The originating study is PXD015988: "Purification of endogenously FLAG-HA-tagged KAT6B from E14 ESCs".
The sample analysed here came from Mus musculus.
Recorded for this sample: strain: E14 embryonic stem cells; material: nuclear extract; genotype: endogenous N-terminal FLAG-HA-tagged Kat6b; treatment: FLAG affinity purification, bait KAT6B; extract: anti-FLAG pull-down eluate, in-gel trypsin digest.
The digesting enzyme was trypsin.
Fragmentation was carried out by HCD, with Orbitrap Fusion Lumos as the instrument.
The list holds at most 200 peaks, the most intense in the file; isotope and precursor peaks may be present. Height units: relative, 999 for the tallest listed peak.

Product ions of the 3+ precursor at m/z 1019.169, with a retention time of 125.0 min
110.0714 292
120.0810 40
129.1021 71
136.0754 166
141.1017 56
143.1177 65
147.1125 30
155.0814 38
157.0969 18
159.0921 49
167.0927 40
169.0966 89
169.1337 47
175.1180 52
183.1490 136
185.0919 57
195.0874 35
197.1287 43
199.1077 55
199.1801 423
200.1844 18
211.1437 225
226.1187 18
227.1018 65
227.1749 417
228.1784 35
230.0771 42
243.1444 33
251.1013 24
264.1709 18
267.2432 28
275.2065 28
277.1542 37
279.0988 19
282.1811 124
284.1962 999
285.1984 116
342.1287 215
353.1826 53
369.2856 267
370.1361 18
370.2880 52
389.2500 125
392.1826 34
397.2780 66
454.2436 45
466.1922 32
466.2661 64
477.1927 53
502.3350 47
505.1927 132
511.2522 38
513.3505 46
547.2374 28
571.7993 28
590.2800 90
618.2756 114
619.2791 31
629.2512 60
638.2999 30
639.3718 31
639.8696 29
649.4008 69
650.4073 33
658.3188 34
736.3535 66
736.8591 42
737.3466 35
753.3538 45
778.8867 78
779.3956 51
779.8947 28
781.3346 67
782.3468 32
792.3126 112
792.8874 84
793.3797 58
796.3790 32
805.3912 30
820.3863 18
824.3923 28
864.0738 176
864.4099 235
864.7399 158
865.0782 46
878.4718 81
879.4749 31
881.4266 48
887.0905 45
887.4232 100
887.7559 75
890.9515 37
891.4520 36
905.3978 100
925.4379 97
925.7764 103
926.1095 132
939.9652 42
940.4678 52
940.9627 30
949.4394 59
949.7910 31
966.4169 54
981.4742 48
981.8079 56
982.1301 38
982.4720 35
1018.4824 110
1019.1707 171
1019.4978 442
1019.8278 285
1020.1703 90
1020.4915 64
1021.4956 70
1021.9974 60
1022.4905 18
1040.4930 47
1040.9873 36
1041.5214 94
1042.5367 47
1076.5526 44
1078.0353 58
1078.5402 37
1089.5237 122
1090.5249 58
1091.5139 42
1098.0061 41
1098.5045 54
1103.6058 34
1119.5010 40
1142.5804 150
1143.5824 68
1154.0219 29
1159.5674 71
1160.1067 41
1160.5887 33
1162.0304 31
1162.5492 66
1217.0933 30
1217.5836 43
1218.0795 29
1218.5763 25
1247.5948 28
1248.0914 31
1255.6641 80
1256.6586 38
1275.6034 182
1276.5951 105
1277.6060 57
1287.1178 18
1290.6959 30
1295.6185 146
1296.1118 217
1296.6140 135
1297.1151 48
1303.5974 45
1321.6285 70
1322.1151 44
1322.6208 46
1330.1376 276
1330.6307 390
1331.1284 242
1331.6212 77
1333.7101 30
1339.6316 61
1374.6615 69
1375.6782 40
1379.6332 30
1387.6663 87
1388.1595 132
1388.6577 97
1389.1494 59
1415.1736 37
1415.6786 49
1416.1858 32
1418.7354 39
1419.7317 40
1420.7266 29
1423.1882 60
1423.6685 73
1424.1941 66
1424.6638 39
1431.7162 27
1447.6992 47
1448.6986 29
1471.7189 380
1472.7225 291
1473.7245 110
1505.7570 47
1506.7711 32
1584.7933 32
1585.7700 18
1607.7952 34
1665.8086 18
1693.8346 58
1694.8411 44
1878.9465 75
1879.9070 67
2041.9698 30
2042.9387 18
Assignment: LPAPSPGLQDGEVEGHPVWALIYYC(cam)MR, 90%
Modified residues: carbamidomethylation on C25
Chemical formula: C139H207N35O39S2
Cleavages seen: 18 of 26
Source protein: Nuclear pore complex protein Nup93 (Nup93, Q8BJ71)
Organism: Mus musculus
Residues the ladder does not order: P4-S5, P6-L8, G11-E14, A20-L21, C25-M26
Marked peaks:
110.0714,imm. H
136.0754,imm. Y
159.0921,imm. W
175.1180,y(1)
183.1490,a(2)
211.1437,b(2)
264.1709,b(3)-H2O
282.1811,b(3)
353.1826,internal PAPS
454.2436,internal PVWA
466.1922,y(3)
466.2661,b(5)
511.2522,internal PGLQD
629.2512,y(4)
638.2999,y(9)^2
736.3535,y(11)^2
736.8591,y(11)^2 M+1
792.3126,y(5)
792.8874,b(16)^2
796.3790,y(12)-NH3^2
890.9515,b(18)^2
891.4520,b(18)^2 M+1
905.3978,y(6)
925.4379,y(24)^3
925.7764,y(24)^3 M+1
926.1095,y(24)^3 M+2
981.4742,y(26)^3
981.8079,y(26)^3 M+1
1019.1707,prec^3
1019.4978,prec^3 M+1
1019.8278,prec^3 M+2
1020.1703,prec^3 M+3
1040.4930,y(17)^2
1040.9873,y(17)^2 M+1
1089.5237,y(8)
1090.5249,y(8) M+1
1098.0061,y(18)^2
1098.5045,y(18)^2 M+1
1162.0304,y(19)^2
1275.6034,y(9)
1287.1178,b(24)-NH3^2
1295.6185,y(22)^2
1296.1118,y(22)^2 M+1
1296.6140,y(22)^2 M+2
1297.1151,y(22)^2 M+3
1330.1376,y(23)-H2O^2
1330.6307,y(23)-H2O^2 M+1
1331.1284,y(23)-H2O^2 M+2
1331.6212,y(23)-H2O^2 M+3
1374.6615,y(10)
1387.6663,y(24)^2
1388.1595,y(24)^2 M+1
1388.6577,y(24)^2 M+2
1389.1494,y(24)^2 M+3
1423.1882,y(25)^2
1447.6992,b(15)
1448.6986,b(15) M+1
1471.7189,y(11)
1472.7225,y(11) M+1
1473.7245,y(11) M+2
1584.7933,b(16)
1665.8086,y(13)